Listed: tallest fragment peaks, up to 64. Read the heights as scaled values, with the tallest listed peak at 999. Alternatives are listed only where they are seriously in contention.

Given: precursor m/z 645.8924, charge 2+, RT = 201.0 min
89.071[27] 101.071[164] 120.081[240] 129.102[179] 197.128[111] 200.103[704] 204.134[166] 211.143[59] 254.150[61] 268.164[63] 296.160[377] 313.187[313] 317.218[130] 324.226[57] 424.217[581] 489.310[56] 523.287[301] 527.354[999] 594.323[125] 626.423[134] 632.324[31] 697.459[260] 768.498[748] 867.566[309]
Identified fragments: 101.071 imm(Q), 129.102 y1-H2O, 197.128 a2, 200.103 internal AQ, 204.134 y2, 211.143 internal PL, 268.164 a3, 296.160 b3, 313.187 internal IAQ, 317.218 y3, 324.226 internal PLL, 424.217 b4, 523.287 b5, 527.354 y5, 594.323 b6, 626.423 y6, 697.459 y7, 768.498 y8, 867.566 y9
Peptide: [-17.0265]-QIAQVAAVPLLGK
Estimated probability: 99%
Formula: C60H103N15O16
Matched intensity: 93%
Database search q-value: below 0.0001

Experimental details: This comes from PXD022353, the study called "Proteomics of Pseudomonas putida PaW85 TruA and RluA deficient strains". Origin (species): Pseudomonas putida KT2440. Sample details: strain: PaW85 (KT2440 isogenic); material: whole cells; genotype: wild type; medium: M9 glucose + casamino acids; time: mid-log phase. Digestion was done with trypsin. Tandem mass spectra were obtained on LTQ Orbitrap XL.